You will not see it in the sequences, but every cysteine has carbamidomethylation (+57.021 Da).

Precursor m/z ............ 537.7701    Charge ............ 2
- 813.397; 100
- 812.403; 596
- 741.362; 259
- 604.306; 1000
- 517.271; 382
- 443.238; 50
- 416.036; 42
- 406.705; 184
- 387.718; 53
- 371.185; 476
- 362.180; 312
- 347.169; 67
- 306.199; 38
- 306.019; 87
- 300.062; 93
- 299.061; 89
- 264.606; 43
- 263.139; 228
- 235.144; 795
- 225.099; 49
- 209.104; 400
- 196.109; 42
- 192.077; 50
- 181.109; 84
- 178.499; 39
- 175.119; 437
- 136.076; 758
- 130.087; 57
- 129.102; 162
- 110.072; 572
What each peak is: y1 +R = 175.119; y3 +GD = 347.169; y5 +GI = 517.271; y6 +S = 604.306; y7 +H = 741.362; y7 2+ = 371.185; y8 +A = 812.403; y8 2+ = 406.705; b2 +YV = 263.139; y7-H2O 2+ = 362.180; a2 = 235.144; int AH-CO = 181.109; int AH = 209.104; int HS = 225.099; Imm-H = 110.072; Imm-Y = 136.076
Peptide call: YVAHSGIGDR (confident, 99%)
PTMs: none; Precursor error: +0.2 ppm; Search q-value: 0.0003; Species: Homo sapiens; Neutral mass: 1073.526 Da

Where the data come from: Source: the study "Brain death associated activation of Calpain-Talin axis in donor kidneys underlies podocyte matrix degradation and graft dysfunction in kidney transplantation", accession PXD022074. Species sampled: Homo sapiens. The proteins underwent trypsin digestion. Data acquired on Q Exactive HF.